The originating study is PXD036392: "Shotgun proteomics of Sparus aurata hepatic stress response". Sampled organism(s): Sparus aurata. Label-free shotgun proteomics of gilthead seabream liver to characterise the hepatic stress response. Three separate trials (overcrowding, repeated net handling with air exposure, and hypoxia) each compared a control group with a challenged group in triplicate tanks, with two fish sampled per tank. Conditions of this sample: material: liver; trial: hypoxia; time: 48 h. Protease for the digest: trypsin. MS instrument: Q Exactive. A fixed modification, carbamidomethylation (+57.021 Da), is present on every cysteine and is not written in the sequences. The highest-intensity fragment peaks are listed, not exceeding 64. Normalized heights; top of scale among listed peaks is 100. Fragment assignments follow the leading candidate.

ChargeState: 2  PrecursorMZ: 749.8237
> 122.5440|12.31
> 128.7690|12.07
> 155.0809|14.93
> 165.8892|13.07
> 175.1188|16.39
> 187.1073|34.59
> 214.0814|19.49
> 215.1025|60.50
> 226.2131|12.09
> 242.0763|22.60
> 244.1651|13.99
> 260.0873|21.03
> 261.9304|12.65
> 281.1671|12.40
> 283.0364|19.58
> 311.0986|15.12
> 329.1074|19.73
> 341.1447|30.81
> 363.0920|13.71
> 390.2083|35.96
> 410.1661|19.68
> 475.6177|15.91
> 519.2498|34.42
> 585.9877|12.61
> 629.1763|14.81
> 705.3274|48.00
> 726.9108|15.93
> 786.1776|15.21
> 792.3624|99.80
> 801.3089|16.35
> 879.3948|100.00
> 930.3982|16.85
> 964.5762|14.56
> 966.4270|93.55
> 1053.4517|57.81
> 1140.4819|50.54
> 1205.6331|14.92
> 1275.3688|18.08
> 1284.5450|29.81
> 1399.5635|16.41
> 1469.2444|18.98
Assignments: 175.1188: y1 | 187.1073: a2 | 215.1025: b2 | 242.0763: DGS-H2O internal | 260.0873: DGS internal | 341.1447: b4-H2O | 390.2083: y3 | 519.2498: y4 | 705.3274: y5 | 792.3624: y6 | 879.3948: y7 | 966.4270: y8 | 1053.4517: y9 | 1140.4819: y10 | 1284.5450: y12 | 1399.5635: y13
Candidates, best first:
1) VDGSSSSSSWEQSR | very strong
Calculated mass: 1497.6332 Da
Mass error: -0.2 ppm
Intensity explained: 66%
Cleavages seen: 11 of 13
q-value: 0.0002
Precursor neutral mass: 1497.633 Da
Stretches of unproven order: G3-S4, Q12-S13